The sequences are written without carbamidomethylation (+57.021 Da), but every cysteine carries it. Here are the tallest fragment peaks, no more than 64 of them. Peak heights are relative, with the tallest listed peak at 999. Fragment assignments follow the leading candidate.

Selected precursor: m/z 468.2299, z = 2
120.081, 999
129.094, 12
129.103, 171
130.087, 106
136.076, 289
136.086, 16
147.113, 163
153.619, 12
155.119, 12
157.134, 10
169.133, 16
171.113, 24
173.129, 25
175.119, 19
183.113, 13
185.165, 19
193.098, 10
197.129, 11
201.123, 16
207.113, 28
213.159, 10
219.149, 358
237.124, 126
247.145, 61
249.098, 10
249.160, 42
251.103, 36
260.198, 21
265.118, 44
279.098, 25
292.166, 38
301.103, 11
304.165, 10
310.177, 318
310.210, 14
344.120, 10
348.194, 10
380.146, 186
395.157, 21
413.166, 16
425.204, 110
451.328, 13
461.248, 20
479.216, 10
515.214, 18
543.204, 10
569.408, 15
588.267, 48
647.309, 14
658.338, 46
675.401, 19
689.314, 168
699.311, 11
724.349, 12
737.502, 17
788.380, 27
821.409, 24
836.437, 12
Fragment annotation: 147.113 y1; 310.177 y2; 425.204 y3; 588.267 y4; 689.314 y5; 788.380 y6; 247.145 b2; 348.194 b3; 129.103 y1-18; 130.087 y1-17; 292.166 y2-18; 219.149 a2; 173.129 int. VT-28; 183.113 int. VT-18; 201.123 int. VT; 237.124 int. TY-28; 251.103 int. YD-28; 265.118 int. TY; 279.098 int. YD; 380.146 int. TYD; 479.216 int. VTYD; 120.081 immonium F; 136.076 immonium Y
Leading candidate: FVTYDYK (confidence 0.99)
Modifications: none; Chemical formula: C46H62N8O13; Monoisotopic mass: 934.4436 Da; Cleavages seen: 6 of 6; Residues the ladder does not order: none

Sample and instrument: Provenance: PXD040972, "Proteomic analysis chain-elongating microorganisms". Conditions of this sample: organism: Clostridium kluyveri-dominated enrichment culture; material: cell pellet; medium: mineral medium. The peptides come from proteins digested with trypsin. Measured on Q Exactive (HCD).